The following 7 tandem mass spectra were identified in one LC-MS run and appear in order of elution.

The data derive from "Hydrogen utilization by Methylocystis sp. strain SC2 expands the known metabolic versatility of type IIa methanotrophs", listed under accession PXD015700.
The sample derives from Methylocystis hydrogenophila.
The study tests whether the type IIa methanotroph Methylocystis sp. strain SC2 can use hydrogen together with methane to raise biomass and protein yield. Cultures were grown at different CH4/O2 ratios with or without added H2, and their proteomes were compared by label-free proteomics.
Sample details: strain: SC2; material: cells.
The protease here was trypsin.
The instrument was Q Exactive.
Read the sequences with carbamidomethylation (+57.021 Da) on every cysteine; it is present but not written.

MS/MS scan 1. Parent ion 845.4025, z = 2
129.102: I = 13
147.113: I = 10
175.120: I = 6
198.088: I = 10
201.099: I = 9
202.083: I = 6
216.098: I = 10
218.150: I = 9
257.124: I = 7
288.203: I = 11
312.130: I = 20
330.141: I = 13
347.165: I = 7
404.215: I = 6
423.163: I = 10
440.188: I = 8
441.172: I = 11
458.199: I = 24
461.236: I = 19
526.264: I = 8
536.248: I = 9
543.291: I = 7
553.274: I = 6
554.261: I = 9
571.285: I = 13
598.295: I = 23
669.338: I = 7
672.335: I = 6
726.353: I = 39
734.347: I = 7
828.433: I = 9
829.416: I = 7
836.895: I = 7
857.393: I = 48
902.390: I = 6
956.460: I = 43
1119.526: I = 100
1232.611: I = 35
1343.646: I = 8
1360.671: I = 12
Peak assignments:
- 147.113: y1 +K
- 218.150: y2 +A
- 404.215: y4 +GE
- 461.236: y5 +G
- 598.295: y6 +H
- 669.338: y7 +A
- 726.353: y8 +G
- 857.393: y9 +M
- 956.460: y10 +V
- 1119.526: y11 +Y
- 1232.611: y12 +I
- 1360.671: y13 +Q
- 202.083: b3 +GGS
- 330.141: b4 +Q
- 458.199: b5 +Q
- 571.285: b6 +I
- 734.347: b7 +Y
- 129.102: y1-H2O
- 1343.646: y13-NH3
- 312.130: b4-H2O
- 440.188: b5-H2O
- 441.172: b5-NH3
- 553.274: b6-H2O
- 554.261: b6-NH3
- 543.291: a6
- 836.895: precursor-NH3(2+)
- 198.088: int SQ-H2O
- 216.098: int SQ
- 257.124: int QQ
What it could be: {"GGSQQIYVMGAHGGEAK": "99%"}
Calculated mass: 1688.7941 Da

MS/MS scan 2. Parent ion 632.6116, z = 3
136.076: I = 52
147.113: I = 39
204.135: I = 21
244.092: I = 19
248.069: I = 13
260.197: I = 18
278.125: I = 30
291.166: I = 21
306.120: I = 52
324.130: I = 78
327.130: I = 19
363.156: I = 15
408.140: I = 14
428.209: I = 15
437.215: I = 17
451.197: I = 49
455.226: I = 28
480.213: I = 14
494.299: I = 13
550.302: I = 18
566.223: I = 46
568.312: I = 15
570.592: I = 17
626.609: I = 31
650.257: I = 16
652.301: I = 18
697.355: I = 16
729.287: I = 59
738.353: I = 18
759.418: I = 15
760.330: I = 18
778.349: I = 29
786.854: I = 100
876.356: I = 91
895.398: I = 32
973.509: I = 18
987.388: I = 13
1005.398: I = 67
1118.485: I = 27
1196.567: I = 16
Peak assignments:
- 147.113: y1 +K
- 204.135: y2 +G
- 291.166: y3 +S
- 451.197: y4 +C
- 566.223: y5 +D
- 729.287: y6 +Y
- 876.356: y7 +F
- 1005.398: y8 +E
- 1118.485: y9 +L
- 786.854: y13(2+)
- 570.592: y14(3+) +H
- 324.130: b3 +EGH
- 650.257: b6 +PND
- 778.349: b7 +K
- 987.388: y8-H2O
- 306.120: b3-H2O
- 760.330: b7-H2O
- 437.215: b8-H2O(2+)
- 626.609: precursor-H2O(3+)
- 248.069: int CS
- 327.130: int PND
- 455.226: int PNDK
- 568.312: int PNDKL
- 697.355: int PNDKLE
- 136.076: imm(Y)
What it could be: {"EGHPNDKLEFYDCSGK": "99%"}
Calculated mass: 1894.8156 Da

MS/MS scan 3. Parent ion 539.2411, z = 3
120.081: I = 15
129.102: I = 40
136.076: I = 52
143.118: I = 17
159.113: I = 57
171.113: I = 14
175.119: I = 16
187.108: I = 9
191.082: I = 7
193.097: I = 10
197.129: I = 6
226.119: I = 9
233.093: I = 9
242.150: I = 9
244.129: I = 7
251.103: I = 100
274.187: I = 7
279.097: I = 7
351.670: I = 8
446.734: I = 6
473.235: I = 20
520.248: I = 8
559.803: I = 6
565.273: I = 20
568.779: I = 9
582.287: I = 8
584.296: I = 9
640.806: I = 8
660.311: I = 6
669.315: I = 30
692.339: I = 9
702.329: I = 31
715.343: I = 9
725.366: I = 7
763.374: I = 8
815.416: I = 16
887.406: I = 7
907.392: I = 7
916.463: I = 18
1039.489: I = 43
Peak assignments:
- 175.119: y1 +R
- 226.119: y3(2+) +FE
- 565.273: y4 +N
- 702.329: y5 +H
- 351.670: y5(2+)
- 815.416: y6 +L
- 916.463: y7 +T
- 568.779: y9(2+) +GY
- 640.806: y11(2+) +GS
- 669.315: y12(2+) +G
- 279.097: b2 +DY
- 660.311: y12-H2O(2+)
- 251.103: a2
- 120.081: imm(F)
- 136.076: imm(Y)
What it could be: {"DYGGSGYTLHNFER": "99%"}
Calculated mass: 1614.7063 Da

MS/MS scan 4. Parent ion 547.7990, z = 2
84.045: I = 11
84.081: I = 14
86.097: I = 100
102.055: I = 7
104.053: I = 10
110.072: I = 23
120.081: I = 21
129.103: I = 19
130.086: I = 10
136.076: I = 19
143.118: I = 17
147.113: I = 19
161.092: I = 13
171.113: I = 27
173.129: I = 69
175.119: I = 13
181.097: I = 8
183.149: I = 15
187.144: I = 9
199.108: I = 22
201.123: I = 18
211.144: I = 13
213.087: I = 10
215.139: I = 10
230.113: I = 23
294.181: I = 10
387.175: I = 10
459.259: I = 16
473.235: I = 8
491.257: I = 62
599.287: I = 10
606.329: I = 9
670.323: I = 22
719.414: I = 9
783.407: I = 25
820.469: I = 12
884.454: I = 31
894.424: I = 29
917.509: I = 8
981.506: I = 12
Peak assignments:
- 147.113: y1 +K
- 599.287: y5
- 670.323: y6 +A
- 783.407: y7 +L
- 884.454: y8 +T
- 981.506: y9 +P
- 491.257: y9(2+)
- 211.144: b2 +IP
- 129.103: y1-H2O
- 130.086: y1-NH3
- 606.329: y6-CH4SO
- 917.509: y9-CH4SO
- 459.259: y9-CH4SO(2+)
- 294.181: b3-H2O
- 183.149: a2
- 171.113: int PT-CO
- 181.097: int PT-H2O
- 187.144: int TL-CO
- 199.108: int PT
- 215.139: int TL
- 84.081: imm(K-NH3)
- 86.097: imm(L/I)
- 104.053: imm(M)
- 136.076: imm(Y)
What it could be: {"IPTLAAM(ox)AYK": "99%"}
Calculated mass: 1093.5842 Da

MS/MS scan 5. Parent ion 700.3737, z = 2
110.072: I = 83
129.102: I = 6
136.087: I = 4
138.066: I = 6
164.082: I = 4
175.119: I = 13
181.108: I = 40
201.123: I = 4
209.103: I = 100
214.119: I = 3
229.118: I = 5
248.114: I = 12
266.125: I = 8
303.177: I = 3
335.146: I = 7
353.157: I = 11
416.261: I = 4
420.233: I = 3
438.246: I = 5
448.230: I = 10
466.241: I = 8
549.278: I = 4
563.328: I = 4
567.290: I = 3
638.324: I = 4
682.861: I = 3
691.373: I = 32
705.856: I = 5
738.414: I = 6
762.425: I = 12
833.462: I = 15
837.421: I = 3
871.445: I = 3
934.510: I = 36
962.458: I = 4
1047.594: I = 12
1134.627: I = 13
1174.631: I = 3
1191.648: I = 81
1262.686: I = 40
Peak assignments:
- 175.119: y1 +R
- 303.177: y2 +Q
- 416.261: y3 +L
- 563.328: y4 +F
- 762.425: y6 +AQ
- 833.462: y7 +A
- 934.510: y8 +T
- 1047.594: y9 +I
- 1134.627: y10 +S
- 1191.648: y11 +G
- 1262.686: y12 +A
- 209.103: b2 +HA
- 266.125: b3 +G
- 353.157: b4 +S
- 466.241: b5 +I
- 567.290: b6 +T
- 638.324: b7 +A
- 837.421: b9 +AQ
- 1174.631: y11-NH3
- 248.114: b3-H2O
- 335.146: b4-H2O
- 448.230: b5-H2O
- 549.278: b6-H2O
- 181.108: a2
- 438.246: a5
- 691.373: precursor-H2O(2+)
- 201.123: int SI
- 110.072: imm(H)
What it could be: {"HAGSITAAQFLQR": "99%"}
Calculated mass: 1398.7368 Da

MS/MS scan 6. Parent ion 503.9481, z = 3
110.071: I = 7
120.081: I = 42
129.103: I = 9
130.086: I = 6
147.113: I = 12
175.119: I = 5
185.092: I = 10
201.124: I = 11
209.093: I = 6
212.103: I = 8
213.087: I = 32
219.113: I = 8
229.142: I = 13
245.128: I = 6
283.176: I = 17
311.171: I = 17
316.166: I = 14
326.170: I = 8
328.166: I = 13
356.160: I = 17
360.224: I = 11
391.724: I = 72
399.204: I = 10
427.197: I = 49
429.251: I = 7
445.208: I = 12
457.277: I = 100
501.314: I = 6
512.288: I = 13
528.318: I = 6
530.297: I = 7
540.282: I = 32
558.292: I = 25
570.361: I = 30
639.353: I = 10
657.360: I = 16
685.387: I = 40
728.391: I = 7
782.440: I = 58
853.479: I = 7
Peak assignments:
- 147.113: y1 +K
- 360.224: y4 +GGV
- 457.277: y5 +P
- 229.142: y5(2+)
- 570.361: y6 +L
- 685.387: y7 +D
- 782.440: y8 +P
- 391.724: y8(2+)
- 853.479: y9 +A
- 445.208: b4
- 558.292: b5 +I
- 657.360: b6 +V
- 728.391: b7 +A
- 129.103: y1-H2O
- 130.086: y1-NH3
- 209.093: b2-H2O
- 356.160: b3-H2O
- 427.197: b4-H2O
- 540.282: b5-H2O
- 639.353: b6-H2O
- 530.297: a5
- 185.092: int PD-CO
- 212.103: int PGG
- 213.087: int PD
- 219.113: int FA
- 245.128: int PF
- 311.171: int PGGV
- 316.166: int PFA
- 326.170: int PDL
- 429.251: int PFAI
- 528.318: int PFAIV
- 120.081: imm(F)
What it could be: {"EPFAIVAPDLPGGVK": "99%"}
Calculated mass: 1508.8239 Da

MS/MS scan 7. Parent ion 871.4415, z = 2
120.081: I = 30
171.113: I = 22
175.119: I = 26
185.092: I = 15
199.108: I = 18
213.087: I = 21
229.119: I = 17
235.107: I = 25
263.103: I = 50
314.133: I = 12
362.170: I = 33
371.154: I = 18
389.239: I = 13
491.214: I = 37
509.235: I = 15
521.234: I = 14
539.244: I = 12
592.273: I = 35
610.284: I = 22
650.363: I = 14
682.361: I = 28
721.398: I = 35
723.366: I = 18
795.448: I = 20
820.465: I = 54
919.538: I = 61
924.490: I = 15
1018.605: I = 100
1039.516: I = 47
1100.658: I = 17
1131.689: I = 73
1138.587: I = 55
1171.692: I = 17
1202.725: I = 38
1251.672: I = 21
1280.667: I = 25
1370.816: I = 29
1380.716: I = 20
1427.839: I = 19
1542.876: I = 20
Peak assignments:
- 175.119: y1 +R
- 682.361: y6
- 795.448: y7 +L
- 924.490: y8 +E
- 1039.516: y9 +D
- 1138.587: y10 +V
- 1251.672: y11 +I
- 1380.716: y12 +E
- 263.103: b2 +DF
- 362.170: b3 +V
- 491.214: b4 +E
- 235.107: a2
- 120.081: imm(F)
What it could be: {"DFVEIVDELGAHIER": "99%"}
Calculated mass: 1740.8683 Da